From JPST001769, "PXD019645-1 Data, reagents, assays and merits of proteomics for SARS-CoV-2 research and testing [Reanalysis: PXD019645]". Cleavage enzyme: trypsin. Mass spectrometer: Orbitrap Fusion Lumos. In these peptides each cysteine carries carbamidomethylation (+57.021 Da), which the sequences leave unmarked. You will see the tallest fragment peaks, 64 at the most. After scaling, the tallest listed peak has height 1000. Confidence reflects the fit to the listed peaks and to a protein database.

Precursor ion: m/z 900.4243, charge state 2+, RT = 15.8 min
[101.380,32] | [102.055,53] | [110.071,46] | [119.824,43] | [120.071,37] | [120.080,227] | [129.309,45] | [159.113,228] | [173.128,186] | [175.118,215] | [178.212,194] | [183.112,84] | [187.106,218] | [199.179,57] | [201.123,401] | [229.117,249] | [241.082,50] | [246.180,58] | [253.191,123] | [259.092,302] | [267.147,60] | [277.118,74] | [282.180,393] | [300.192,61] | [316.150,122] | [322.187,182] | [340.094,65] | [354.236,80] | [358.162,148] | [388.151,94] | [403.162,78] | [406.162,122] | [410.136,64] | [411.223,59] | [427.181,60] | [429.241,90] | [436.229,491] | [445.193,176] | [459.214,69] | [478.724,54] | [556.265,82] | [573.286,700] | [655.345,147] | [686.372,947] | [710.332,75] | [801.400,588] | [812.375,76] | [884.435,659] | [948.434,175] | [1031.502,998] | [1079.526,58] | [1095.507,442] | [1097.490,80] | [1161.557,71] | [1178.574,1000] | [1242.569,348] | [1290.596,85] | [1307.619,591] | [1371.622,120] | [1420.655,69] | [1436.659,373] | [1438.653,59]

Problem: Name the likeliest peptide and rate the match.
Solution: LSVEEFFM(ox)DLHNFR
P(correct): 99%

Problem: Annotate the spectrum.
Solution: 102.06 imm E; 110.07 imm H; 120.08 imm F; 159.11 internal SV-CO; 173.13 a2; 175.12 y1; 183.11 b2-H2O; 187.11 internal SV; 201.12 b2; 229.12 internal VE; 241.08 internal EE-H2O; 259.09 internal EE; 277.12 internal EF; 282.18 b3-H2O; 300.19 b3; 316.15 internal SVE; 322.19 y2; 358.16 internal VEE; 388.15 internal EEF-H2O; 406.16 internal EEF; 410.14 internal FM(ox)D; 411.22 b4-H2O; 436.23 y3; 445.19 internal SVEE; 556.27 y4-NH3; 573.29 y4; 686.37 y5; 801.40 y6; 884.44 y7-CH4SO; 948.43 y7; 1031.50 y8-CH4SO; 1095.51 y8; 1178.57 y9-CH4SO; 1242.57 y9; 1307.62 y10-CH4SO; 1371.62 y10; 1436.66 y11-CH4SO

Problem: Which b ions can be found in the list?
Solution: b2 and b3.

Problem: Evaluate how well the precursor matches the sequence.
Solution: Against the calculated m/z of 900.4247, the error is -0.4 ppm.